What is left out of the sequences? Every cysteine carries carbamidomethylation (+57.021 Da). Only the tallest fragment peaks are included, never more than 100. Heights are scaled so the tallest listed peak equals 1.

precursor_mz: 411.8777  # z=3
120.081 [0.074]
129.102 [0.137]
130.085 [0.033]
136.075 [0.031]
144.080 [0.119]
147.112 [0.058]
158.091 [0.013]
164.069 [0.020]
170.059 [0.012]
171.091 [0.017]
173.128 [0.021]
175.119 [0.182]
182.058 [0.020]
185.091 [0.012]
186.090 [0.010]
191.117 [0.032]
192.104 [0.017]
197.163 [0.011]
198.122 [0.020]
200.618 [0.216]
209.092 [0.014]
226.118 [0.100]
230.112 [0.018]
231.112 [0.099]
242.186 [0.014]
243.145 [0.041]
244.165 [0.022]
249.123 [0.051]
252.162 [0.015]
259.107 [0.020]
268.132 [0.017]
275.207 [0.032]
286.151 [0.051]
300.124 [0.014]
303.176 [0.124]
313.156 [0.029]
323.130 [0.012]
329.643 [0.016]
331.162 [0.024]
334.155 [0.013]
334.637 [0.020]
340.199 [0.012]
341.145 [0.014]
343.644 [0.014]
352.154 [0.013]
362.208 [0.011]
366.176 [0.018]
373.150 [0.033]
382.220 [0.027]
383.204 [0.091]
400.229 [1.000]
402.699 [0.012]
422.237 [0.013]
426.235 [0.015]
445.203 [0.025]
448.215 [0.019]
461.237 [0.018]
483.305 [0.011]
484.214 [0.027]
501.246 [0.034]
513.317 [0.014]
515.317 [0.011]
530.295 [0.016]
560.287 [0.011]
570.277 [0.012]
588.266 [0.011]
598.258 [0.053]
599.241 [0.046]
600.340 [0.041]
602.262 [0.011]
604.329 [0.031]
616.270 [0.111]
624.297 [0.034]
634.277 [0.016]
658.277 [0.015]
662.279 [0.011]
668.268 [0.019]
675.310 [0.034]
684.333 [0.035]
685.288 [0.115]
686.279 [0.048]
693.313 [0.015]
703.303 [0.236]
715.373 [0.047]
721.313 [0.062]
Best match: EFNKDSLPQR (very strong)
Molecular formula: C53H84N16O18
Monoisotopic mass: 1232.6149 Da
Mass error: -3.0 ppm
Share of listed intensity explained: 64%
Backbone bonds with an ion: 7 of 9
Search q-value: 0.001
Residues whose order the peaks leave open: E1-N3
Ion assignments: Imm-F 120.081; y1-17 158.091; y1 175.119; y3-17^2+ 192.104; int. PQ-28 198.122; y3^2+ 200.618; int. PQ 226.118; int. NK 243.145; a2 249.123; b2-18 259.107; y2-17 286.151; y2 303.176; int. KDS 331.162; b6-18^2+ 352.154; b3-18 373.150; y3-18 382.220; y3-17 383.204; y3 400.229; y7^2+ 422.237; int. SLPQ 426.235; int. NKDS 445.203; b4-18 501.246; y4 513.317; y5 600.340; b5-18 616.270; b5 634.277; b6-18 703.303; y6 715.373; b6 721.313

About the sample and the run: The proteins had been digested by trypsin. Fragmentation: HCD; instrument: LTQ Orbitrap Elite.